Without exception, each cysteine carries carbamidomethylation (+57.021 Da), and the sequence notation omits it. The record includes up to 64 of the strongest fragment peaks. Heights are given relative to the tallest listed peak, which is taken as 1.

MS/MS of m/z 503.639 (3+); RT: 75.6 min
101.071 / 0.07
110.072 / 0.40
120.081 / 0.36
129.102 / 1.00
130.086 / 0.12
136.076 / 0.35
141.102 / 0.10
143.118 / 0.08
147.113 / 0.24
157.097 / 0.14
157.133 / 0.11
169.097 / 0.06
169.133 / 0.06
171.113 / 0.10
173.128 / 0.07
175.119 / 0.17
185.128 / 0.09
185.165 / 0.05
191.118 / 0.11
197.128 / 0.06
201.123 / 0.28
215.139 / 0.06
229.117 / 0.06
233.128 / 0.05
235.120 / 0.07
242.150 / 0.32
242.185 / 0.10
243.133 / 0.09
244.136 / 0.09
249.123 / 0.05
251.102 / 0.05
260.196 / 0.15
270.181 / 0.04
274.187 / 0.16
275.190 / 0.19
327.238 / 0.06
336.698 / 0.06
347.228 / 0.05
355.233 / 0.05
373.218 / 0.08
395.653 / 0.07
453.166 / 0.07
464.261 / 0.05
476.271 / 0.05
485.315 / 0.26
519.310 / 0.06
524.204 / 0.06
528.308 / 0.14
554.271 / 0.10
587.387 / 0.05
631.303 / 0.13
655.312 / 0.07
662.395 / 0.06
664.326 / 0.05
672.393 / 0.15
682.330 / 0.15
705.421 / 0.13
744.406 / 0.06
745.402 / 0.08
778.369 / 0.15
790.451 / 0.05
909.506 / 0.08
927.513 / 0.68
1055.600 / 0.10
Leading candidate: VGLAIKPGTPVETVK (99%)
PTMs: none | Formula: C69H121N17O20 | Calculated mass: 1507.8974 Da | Explained intensity: 40% | Bonds covered: 9 of 14 | Measured neutral mass: 1507.895 Da | Stretches of unproven order: A4-I5, P7-T9, P10-V11, T13-V14
Identified fragments: 147.113 (y1 +K); 347.228 (y3 +TV); 476.271 (y4 +E); 672.393 (y6 +PV); 336.698 (y6^2); 927.513 (y9 +PGT); 464.261 (y9^2); 1055.600 (y10 +K); 528.308 (y10^2); 705.421 (y14^2); 157.097 (b2 +VG); 270.181 (b3 +L); 130.086 (y1-NH3); 909.506 (y9-H2O); 129.102 (a2); 242.185 (a3); 242.150 (int GLA); 355.233 (int GLAI)

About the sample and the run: The sample under study is from Aedes aegypti aegypti. Experimental condition: material: eggshell from mature ovarian follicles; extract: 6 M guanidine hydrochloride extraction, gel band; time: 4 days after blood meal. Proteolysis: trypsin. Instrument | Q Exactive Plus.